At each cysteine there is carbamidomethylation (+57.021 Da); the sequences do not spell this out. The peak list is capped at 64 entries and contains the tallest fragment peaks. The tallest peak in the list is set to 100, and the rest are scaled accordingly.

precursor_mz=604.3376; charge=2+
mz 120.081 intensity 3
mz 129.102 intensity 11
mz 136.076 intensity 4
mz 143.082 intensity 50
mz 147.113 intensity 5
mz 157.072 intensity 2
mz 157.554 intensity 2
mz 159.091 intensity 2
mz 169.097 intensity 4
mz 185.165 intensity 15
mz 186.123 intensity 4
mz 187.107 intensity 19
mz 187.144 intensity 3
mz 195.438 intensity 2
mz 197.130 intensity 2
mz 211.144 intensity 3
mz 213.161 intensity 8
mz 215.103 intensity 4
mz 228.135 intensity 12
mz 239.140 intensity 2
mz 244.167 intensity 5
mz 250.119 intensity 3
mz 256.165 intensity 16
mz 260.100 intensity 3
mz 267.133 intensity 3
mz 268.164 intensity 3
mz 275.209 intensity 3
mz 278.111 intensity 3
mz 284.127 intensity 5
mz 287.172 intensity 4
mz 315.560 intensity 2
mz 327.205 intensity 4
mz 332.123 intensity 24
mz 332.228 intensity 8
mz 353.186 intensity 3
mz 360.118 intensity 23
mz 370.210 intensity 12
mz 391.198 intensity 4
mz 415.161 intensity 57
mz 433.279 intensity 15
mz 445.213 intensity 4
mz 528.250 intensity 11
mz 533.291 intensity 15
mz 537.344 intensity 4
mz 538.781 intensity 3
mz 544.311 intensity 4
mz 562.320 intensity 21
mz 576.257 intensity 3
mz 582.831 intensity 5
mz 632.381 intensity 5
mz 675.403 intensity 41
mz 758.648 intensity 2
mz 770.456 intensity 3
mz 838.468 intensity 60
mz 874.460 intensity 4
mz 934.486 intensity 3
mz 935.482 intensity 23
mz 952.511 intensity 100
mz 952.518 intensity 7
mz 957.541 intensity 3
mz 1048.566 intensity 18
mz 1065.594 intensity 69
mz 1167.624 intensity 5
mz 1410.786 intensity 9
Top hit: (carb)-VLNYIETGKK
Confidence in the match: 0.80
Next best: anything else, 0.20
Marked peaks:
* 147.113 = y1
* 275.209 = y2
* 332.228 = y3
* 433.279 = y4
* 562.320 = y5
* 675.403 = y6
* 838.468 = y7
* 952.511 = y8
* 1065.594 = y9
* 143.082 = b1
* 256.165 = b2
* 370.210 = b3
* 129.102 = y1-H2O
* 544.311 = y5-H2O
* 935.482 = y8-NH3
* 1048.566 = y9-NH3
* 353.186 = b3-NH3
* 186.123 = int. GK
* 228.135 = int. LN
* 287.172 = int. TGK
* 391.198 = int. LNY
* 136.076 = imm. Y

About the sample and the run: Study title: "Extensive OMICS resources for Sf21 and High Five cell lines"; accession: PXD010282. The study's record names Spodoptera frugiperda and Trichoplusia ni. The sample: strain: High Five; material: cells; extract: tryptic peptides, high pH reversed-phase prefractionated; method: MaxQuant Andromeda peak list, HCD FTMS. Digest: trypsin. Where isotope peaks gave a fragment's charge, it was converted to its singly charged m/z.